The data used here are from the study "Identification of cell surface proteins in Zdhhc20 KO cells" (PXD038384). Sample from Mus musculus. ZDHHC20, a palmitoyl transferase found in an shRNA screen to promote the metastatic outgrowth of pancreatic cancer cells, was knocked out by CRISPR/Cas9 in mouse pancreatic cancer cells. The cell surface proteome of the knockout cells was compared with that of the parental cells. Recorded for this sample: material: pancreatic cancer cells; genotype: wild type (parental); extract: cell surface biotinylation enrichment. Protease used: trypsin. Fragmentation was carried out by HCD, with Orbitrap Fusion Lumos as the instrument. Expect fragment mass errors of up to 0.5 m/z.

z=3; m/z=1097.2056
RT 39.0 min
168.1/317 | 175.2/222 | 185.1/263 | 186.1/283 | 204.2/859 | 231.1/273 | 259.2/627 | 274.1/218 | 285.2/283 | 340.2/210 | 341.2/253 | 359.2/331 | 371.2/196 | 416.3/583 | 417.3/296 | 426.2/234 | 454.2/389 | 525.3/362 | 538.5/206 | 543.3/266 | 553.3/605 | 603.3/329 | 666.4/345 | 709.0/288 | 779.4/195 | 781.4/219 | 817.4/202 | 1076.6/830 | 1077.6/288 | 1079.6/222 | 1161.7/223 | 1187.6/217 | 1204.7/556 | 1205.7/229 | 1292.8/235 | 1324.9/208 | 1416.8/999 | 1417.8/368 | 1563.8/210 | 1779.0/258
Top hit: EEVGGAVYVFM[Oxidation]NQAGASFPDQPSLLLHGPSR (fairly high, 90%)
Modified residues: oxidation on M11; Molecular formula: C146H221N39O46S; Theoretical neutral mass: 3288.5874 Da; Intensity explained: 70%; Cleavages seen: 14 of 30; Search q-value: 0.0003
Fragment ions: y1+ = 175.2 | a2+ = 231.1 | b2+ = 259.2 | b3-H2O+ = 340.2 | y3-H2O+ = 341.2 | y3+ = 359.2 | y4+ = 416.3 | b5-H2O+ = 454.2 | b6-H2O+ = 525.3 | b6+ = 543.3 | y5+ = 553.3 | y11++ = 603.3 | y6+ = 666.4 | y13++ = 709.0 | y7+ = 779.4 | y15-NH3++ or y15-H2O++ = 817.4 | y10+ = 1076.6 | y10+ 13C = 1077.6 | y11-NH3+ = 1187.6 | y11+ = 1204.7 | y11+ 13C = 1205.7 | y24++ = 1324.9 | y13+ = 1416.8 | y13+ 13C = 1417.8 | y14+ = 1563.8 | y17+ = 1779.0